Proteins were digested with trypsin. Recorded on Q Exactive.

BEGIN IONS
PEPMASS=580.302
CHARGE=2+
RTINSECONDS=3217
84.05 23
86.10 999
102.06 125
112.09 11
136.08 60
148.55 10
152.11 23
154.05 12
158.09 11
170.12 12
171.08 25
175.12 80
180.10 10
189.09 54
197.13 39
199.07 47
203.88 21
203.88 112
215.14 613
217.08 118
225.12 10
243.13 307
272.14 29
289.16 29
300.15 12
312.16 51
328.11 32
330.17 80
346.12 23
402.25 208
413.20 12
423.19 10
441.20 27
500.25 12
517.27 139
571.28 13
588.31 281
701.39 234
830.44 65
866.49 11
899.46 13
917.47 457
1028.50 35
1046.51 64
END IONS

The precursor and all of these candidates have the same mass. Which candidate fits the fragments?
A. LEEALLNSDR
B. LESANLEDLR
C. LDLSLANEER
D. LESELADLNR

D, namely LESELADLNR.

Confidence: 99%
Fragment assignments: imm E-H2O 84.05, imm L/I 86.10, imm E 102.06, imm R-NH3 112.09, y1-NH3 158.09, y1 175.12, ES-CO internal 189.09, ES-H2O internal 199.07, a2 215.14, ES internal 217.08, b2-H2O 225.12, b2 243.13, y2-NH3 272.14, y2 289.16, LAD internal 300.15, b3-H2O 312.16, ESE-H2O internal 328.11, b3 330.17, ESE internal 346.12, y3 402.25, b4-H2O 441.20, y4-NH3 500.25, y4 517.27, y5-NH3 571.28, y5 588.31, y6 701.39, y7 830.44, y8-H2O 899.46, y8 917.47, y9-H2O 1028.50, y9 1046.51